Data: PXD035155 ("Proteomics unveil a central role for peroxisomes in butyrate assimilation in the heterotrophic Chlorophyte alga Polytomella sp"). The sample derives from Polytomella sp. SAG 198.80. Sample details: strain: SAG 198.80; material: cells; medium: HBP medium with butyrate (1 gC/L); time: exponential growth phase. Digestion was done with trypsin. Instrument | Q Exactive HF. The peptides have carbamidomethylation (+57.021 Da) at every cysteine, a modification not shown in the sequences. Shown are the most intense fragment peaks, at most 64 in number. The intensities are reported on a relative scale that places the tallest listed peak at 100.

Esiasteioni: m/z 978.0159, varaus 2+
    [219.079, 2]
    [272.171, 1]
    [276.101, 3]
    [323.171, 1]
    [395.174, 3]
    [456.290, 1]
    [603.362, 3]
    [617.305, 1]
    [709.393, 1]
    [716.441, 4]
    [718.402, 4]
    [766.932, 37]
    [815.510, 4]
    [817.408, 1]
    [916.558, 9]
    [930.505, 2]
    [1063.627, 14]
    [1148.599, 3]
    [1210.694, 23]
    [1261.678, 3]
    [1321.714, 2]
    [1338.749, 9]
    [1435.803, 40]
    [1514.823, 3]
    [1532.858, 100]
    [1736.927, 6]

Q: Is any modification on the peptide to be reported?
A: Yes: oxidation on M2.

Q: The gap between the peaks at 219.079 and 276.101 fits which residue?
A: The residue matching the gap of 57.022 is glycine (G), residue mass 57.021.

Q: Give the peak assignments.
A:
219.079  b2
272.171  y2
276.101  b3
323.171  PPQ internal
456.290  y4
603.362  y5
617.305  PPQFF internal
716.441  y6
718.402  y12^2
766.932  y13^2
815.510  y7
916.558  y8
1063.627  y9
1210.694  y10
1321.714  y11-17
1338.749  y11
1435.803  y12
1532.858  y13

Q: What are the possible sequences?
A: AM[Oxidation]GFPPQFFTVLFAIPR, 0.99